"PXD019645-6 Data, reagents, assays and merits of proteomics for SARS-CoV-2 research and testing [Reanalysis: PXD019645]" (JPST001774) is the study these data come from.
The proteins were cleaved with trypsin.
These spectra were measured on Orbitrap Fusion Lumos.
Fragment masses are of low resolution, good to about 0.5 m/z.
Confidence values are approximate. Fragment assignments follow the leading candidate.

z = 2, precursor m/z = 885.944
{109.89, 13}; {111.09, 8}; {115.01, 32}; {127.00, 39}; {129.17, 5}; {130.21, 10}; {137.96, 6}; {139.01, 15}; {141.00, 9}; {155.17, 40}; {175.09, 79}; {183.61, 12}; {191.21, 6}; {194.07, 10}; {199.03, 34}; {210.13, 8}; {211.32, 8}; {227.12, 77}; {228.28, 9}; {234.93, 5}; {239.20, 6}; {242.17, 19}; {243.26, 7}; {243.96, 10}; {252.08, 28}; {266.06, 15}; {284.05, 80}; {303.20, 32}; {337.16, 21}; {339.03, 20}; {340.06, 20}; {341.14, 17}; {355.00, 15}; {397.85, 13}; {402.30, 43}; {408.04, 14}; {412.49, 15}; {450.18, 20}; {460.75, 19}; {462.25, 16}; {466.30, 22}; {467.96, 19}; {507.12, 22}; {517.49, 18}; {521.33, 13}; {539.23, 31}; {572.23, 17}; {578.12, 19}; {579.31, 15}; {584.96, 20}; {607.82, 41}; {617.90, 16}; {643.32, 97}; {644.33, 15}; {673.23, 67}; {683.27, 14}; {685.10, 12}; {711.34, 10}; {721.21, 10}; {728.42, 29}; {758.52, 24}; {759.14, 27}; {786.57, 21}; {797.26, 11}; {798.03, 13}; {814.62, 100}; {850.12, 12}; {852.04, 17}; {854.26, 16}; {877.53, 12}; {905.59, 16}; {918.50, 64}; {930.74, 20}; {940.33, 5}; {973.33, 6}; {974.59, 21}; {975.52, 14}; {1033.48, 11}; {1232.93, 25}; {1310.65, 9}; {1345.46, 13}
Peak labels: {"175.09": "y1 +R", "303.20": "y2 +K", "402.30": "y3 +V", "643.32": "y5 +QI", "758.52": "y6 +D", "918.50": "y7 +C[+57.0215]", "1033.48": "y8 +D", "517.49": "y8(2+)", "673.23": "y11(2+) +LQA", "786.57": "y13(2+) +PE", "539.23": "b6", "521.33": "b6-H2O", "115.01": "a2", "644.33": "y5 isotope"}
Candidates:
1. AAGPELQADC[+57.0215]DQIVKR 0.99
Intensity explained: 30%; Backbone bonds with an ion: 10 of 15; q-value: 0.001